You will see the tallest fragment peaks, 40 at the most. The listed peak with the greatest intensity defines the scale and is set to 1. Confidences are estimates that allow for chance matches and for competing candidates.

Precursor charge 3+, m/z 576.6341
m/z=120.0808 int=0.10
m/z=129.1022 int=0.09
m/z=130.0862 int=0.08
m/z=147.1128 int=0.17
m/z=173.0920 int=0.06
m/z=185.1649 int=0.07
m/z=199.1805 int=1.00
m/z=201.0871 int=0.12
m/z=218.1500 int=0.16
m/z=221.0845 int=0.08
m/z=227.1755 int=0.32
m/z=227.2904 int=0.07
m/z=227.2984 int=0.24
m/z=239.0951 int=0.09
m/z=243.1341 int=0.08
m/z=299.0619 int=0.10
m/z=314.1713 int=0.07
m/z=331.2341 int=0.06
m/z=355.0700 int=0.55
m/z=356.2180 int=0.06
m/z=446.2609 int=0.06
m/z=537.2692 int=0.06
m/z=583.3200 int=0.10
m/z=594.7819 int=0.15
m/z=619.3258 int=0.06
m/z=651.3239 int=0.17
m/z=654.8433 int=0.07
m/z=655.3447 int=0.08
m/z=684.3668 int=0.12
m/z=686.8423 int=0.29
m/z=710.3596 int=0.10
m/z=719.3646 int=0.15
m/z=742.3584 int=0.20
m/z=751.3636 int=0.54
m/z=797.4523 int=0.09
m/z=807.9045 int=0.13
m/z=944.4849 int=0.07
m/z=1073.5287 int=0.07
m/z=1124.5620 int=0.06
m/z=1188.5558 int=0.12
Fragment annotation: {"y1-H2O": 129.10, "y1-NH3": 130.09, "y1": 147.11, "int. EA-CO": 173.09, "a2": 199.18, "int. EA": 201.09, "y2": 218.15, "b2": 227.18, "int. LE": 243.13, "int. LEA": 314.17, "y3": 331.23, "b3": 356.22, "y4": 446.26, "y9++": 537.27, "y5": 583.32, "y10++": 594.78, "y11-CH4SO++": 619.33, "y11++": 651.32, "y12-CH4SO++": 654.84, "y12-CH4SO++ iso1": 655.34, "y6": 684.37, "y12++": 686.84, "y13-CH4SO++": 719.36, "y13-H2O++": 742.36, "y13++": 751.36, "y7": 797.45, "y14++": 807.90, "y8": 944.48, "y9": 1073.53, "y10-CH4SO": 1124.56, "y10": 1188.56}
Ranked matches: {"LLEALDEM[+15.9949]LTHDIAK": "near certain, 99%"}
Monoisotopic mass: 1726.8811 Da | Precursor error: -0.4 ppm | Share of listed intensity explained: 78% | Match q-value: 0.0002

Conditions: Species of origin: Homo sapiens. Proteins were proteolysed with trypsin. Instrument: Orbitrap Exploris 480 (fragmentation by HCD).